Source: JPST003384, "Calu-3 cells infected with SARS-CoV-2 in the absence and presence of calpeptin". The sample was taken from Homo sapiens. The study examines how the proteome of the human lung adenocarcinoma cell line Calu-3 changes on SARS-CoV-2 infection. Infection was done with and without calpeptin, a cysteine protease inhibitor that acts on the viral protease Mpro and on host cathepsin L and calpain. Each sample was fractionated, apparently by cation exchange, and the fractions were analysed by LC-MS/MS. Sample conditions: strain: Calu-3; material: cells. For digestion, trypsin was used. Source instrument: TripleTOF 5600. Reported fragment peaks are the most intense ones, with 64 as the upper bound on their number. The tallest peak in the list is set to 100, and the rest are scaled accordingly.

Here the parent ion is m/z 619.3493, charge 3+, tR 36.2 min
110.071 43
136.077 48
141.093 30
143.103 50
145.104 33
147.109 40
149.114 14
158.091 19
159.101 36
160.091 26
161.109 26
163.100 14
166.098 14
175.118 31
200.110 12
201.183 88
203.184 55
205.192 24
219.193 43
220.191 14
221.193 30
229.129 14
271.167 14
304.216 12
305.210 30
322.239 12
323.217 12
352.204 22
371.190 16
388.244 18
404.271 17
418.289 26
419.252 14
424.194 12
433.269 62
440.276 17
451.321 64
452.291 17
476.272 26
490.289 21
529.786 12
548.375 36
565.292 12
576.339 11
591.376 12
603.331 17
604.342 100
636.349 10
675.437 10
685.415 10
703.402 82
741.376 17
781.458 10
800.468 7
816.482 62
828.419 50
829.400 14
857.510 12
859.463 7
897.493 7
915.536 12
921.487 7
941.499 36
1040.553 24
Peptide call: [iTRAQ8plex]-QGNVLVISHQAVMR
Certainty: very likely, 90%
Elemental formula: C73[13C]7H138N25[15N]O22S
Theoretical neutral mass: 1855.0405 Da
Matched intensity: 38%
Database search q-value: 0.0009
Protein: 6-phosphofructo-2-kinase/fructose-2,6-bisphosphatase 2 (PFKFB2, O60825)
Location: 383-396
Organism: Homo sapiens
Annotation: y1 at 175.118, y4 at 476.272, y6 at 741.376, y6++ at 371.190, y7 at 828.419, y8 at 941.499, y9 at 1040.553, b1 at 433.269, b2 at 490.289, b3 at 604.342, b4 at 703.402, b5 at 816.482, y1-NH3 at 158.091, a3 at 576.339, SHQA internal at 424.194, imm(H) at 110.071, cleaved tag at 305.210